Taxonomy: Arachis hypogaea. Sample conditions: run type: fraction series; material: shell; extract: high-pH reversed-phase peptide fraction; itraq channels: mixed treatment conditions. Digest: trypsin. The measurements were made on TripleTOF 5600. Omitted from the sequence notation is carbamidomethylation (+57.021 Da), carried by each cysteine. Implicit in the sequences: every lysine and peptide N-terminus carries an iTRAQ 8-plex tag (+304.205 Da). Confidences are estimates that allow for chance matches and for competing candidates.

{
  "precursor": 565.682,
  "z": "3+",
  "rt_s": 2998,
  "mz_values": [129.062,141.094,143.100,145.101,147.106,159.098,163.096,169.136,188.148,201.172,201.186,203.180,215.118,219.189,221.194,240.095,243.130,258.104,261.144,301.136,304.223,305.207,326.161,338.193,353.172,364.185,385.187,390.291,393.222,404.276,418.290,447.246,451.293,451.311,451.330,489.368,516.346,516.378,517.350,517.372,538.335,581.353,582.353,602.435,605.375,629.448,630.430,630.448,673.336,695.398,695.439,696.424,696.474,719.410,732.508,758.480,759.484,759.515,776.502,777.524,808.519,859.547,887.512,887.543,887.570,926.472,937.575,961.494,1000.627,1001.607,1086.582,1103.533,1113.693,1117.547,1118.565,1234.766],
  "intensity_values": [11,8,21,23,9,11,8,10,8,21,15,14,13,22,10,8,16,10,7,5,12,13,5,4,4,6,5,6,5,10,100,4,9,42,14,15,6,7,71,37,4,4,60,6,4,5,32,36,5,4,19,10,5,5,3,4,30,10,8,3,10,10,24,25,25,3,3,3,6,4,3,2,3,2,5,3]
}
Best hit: LVIEQLLMK
Probability correct: 0.99
Mods: only the fixed ones | Molecular formula: C64[13C]14H139N17[15N]2O19S | Calculated monoisotopic mass: 1694.0626 Da | Matched intensity: 42% | Bond coverage: 8 of 8 | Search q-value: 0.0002 | Protein match: Protein KAKU4 (Ahy_B08g089639, A0A444XYE4) | Protein positions: 131-139 | Protein's organism: Arachis hypogaea | Observed mass: 1694.024 Da | Order taken from the database: none
What each peak is: 305.21 [whole tag] | 390.29 [a(1)] | 418.29 [b(1)] | 451.31 [y(1)] | 489.37 [a(2)] | 517.37 [b(2)] | 581.35 [y(7)-NH3++] | 582.35 [y(2)] | 602.44 [a(3)] | 630.45 [b(3)] | 695.44 [y(3)] | 759.48 [b(4)] | 808.52 [y(4)] | 859.55 [a(5)] | 887.54 [b(5)] | 1000.63 [b(6)] | 1113.69 [b(7)]